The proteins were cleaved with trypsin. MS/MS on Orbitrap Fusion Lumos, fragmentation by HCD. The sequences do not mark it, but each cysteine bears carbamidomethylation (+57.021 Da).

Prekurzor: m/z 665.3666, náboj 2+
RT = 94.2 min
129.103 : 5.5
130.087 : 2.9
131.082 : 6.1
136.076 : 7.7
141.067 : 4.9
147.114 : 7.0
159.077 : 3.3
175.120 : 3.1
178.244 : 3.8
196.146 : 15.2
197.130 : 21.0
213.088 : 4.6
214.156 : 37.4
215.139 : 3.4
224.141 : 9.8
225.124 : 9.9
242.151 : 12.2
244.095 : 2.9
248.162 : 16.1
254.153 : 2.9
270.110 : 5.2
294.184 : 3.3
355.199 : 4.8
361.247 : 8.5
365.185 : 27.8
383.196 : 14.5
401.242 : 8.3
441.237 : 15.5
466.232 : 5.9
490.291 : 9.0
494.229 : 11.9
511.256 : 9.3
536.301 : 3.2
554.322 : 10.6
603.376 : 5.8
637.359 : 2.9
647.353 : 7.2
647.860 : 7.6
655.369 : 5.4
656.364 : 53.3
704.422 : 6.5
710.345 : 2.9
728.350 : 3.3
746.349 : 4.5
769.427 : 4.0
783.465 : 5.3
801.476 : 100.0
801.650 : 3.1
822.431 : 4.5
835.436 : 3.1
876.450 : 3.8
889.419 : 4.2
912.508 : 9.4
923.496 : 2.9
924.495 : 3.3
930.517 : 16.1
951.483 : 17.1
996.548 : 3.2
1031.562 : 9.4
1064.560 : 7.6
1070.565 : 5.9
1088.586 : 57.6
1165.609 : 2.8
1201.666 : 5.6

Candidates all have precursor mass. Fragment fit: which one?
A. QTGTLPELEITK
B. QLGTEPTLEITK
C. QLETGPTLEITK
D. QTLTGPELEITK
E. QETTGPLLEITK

B. b and y ions that find a matching peak: 6 for A, 13 for B, 11 for C, 6 for D and 6 for E.

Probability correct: 0.99
Ions assigned:
147.114	y1
248.162	y2
361.247	y3
490.291	y4
603.376	y5
704.422	y6
801.476	y7
401.242	y7(2+)
930.517	y8
1031.562	y9
1088.586	y10
1201.666	y11
242.151	b2
129.103	y1-H2O
130.087	y1-NH3
783.465	y7-H2O
912.508	y8-H2O
224.141	b2-H2O
225.124	b2-NH3
383.196	b4-NH3
511.256	b5-H2O
710.345	b7-NH3
822.431	b8-H2O
951.483	b9-H2O
1064.560	b10-H2O
1165.609	b11-H2O
214.156	a2
656.364	prec-H2O(2+)
131.082	int GT-CO
141.067	int GT-H2O
159.077	int GT
197.130	int TL-H2O
215.139	int TL
441.237	int EPTL
554.322	int PTLEI
655.369	int PTLEIT